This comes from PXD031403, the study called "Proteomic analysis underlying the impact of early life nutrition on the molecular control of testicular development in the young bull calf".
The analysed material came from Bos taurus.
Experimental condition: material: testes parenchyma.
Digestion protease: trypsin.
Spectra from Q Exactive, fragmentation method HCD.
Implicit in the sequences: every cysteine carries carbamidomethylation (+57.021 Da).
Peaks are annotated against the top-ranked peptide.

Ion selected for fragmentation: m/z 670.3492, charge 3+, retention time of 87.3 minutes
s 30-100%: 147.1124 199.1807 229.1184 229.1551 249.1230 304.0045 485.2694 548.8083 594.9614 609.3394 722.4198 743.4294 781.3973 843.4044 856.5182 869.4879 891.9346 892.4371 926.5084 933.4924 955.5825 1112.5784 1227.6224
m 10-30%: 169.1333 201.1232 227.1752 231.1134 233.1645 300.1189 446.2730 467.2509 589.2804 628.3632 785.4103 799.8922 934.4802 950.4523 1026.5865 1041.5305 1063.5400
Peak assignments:
- 594.96: y16^3
- 199.18: a2
- 892.44: y16^2 iso1
- 891.93: y16^2
- 843.40: y15^2
- 147.11: y1
- 799.89: y14^2
- 227.18: b2
- 785.41: y7
Potential peptides:
1. LLPSDWAAEQLHLETTGK - fairly high
Bond coverage: 5 of 17 | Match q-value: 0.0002 | From protein: 2-phosphoxylose phosphatase 1 (PXYLP1, A0A3Q1LL03) | Position in protein: 190-207 | Observed mass: 2008.026 Da | Order not fixed by the main ion series: D5-L11, H12-G17
Probably mixed in: LDADGFLYITGR (2+), giving b2 229.12, y4 446.27, y6 722.42, y7 869.49, y8 926.51, y9 1041.53, y10 1112.58